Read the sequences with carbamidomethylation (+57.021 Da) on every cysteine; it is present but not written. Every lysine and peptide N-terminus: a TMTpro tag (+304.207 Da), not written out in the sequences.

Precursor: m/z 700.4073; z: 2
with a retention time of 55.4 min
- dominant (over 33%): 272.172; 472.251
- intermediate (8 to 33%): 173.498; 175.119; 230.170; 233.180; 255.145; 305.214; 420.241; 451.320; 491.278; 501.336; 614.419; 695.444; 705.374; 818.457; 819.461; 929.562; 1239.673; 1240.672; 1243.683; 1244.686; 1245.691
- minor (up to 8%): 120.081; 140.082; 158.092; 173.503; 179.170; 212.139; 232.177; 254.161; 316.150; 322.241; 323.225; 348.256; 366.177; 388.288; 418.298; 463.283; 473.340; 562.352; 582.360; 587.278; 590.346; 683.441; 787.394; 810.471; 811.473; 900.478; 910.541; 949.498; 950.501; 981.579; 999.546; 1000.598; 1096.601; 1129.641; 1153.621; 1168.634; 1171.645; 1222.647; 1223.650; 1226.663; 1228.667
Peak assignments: 305.214 [tag ion], 420.241 [b1], 451.320 [y1], 463.283 [a2], 491.278 [b2], 562.352 [a3], 582.360 [y2], 590.346 [b3], 695.444 [y3], 705.374 [b4], 810.471 [y4], 818.457 [b5], 949.498 [b6]
Candidates:
* DAVDLMK: confident
PTMs: only the fixed ones
Calculated mass: 1398.8038 Da
Intensity explained: 22%
Bonds covered: 6 of 6
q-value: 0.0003
From protein: Biphenyl hydrolase like (Bphl, F7FBS0)
Precursor neutral mass: 1398.800 Da
Order taken from the database: none

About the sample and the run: Source species: Rattus norvegicus. The sample: material: whole brain. For digestion, trypsin was used. Instrument: Orbitrap Fusion (fragmentation by HCD).